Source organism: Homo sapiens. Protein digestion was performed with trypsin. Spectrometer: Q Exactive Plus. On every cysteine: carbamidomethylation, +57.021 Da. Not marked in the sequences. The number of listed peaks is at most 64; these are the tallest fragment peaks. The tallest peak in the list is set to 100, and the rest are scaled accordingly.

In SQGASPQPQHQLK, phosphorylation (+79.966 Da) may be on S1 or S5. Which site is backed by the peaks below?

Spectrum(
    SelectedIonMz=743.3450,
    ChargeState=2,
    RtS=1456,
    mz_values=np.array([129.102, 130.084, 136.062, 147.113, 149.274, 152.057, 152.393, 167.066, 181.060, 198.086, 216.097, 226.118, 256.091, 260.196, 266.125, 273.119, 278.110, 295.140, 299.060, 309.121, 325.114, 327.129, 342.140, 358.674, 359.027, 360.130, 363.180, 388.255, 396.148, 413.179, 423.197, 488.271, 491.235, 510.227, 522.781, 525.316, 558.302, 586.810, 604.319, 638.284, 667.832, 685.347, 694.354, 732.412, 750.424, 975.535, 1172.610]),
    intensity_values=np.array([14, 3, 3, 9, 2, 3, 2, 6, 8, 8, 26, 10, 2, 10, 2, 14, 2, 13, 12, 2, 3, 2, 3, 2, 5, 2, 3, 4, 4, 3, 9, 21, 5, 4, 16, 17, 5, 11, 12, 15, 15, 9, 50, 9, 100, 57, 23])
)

The modification lies on S5, hence SQGAS(+79.97)PQPQHQLK. What is seen for b2 at 216.097 and b3 at 273.119 fits S5 and does not fit S1.

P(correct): 0.99
Matched peaks: y1 at 147.113; y2 at 260.196; y3 at 388.255; y4 at 525.316; y6 at 750.424; y8 at 975.535; y8^2 at 488.271; b2 at 216.097; b3 at 273.119; y1-18 at 129.102; y1-17 at 130.084; y9-98^2 at 522.781; y10-98^2 at 558.302; y11-98 at 1172.610; y11-98^2 at 586.810; b2-18 at 198.086; b3-17 at 256.091; b4-17 at 327.129; b5-98 at 413.179; b6-98 at 510.227; b7-98 at 638.284; prec-98^2 at 694.354; internal PQ at 226.118; internal QH at 266.125; internal PQH at 363.180; internal QPQH at 491.235; internal PQHQL at 604.319